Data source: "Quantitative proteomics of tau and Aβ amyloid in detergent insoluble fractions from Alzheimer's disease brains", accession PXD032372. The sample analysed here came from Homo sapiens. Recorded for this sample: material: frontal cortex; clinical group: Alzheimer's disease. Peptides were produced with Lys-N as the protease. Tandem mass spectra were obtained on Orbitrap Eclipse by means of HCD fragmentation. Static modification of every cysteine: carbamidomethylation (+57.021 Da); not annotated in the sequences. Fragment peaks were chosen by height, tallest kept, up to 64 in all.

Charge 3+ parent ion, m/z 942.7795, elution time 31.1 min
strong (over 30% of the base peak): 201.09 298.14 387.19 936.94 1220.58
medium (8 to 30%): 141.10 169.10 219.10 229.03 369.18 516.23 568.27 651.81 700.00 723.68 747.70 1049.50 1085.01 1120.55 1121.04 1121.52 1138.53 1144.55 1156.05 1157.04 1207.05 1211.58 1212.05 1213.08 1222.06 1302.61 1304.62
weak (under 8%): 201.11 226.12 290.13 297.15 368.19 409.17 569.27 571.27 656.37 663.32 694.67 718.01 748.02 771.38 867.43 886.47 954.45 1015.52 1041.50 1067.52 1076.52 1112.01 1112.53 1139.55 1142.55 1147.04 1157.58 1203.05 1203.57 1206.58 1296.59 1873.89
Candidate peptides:
- KKAEGAATEEEGTPKESEPQAAAEPAEA, probability 99%
PTMs: none
Chemical formula: C117H188N32O49
Theoretical neutral mass: 2825.3203 Da
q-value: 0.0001
Protein's organism: Homo sapiens
Precursor neutral mass: 2825.317 Da
Order taken from the database: K1-A7, T8-E9, G12-T13, P14-E18, P19-Q20, E27-A28
Ion assignments:
y2: 219.10
y3: 290.13
y4: 387.19
y5: 516.23
y10: 954.45
b7: 656.37
b9: 886.47
b11: 1144.55
b13: 1302.61
b13(2+): 651.81
b18(2+): 936.94
b20(2+): 1049.50
b21(2+): 1085.01
b22(2+): 1120.55
b23(2+): 1156.05
b24(2+): 1220.58
b26(2+): 1304.62
y2-18: 201.09
y4-18: 369.18
b22-17(2+): 1112.01
b23-18(2+): 1147.04
b24-18(2+): 1211.58
b24-17(2+): 1212.05
internal PA-28: 141.10
internal PA: 169.10
internal PQ: 226.12
internal PQA: 297.15
internal AEP: 298.14
internal PQAA: 368.19
internal PQAAAE: 568.27
internal PKESE: 571.27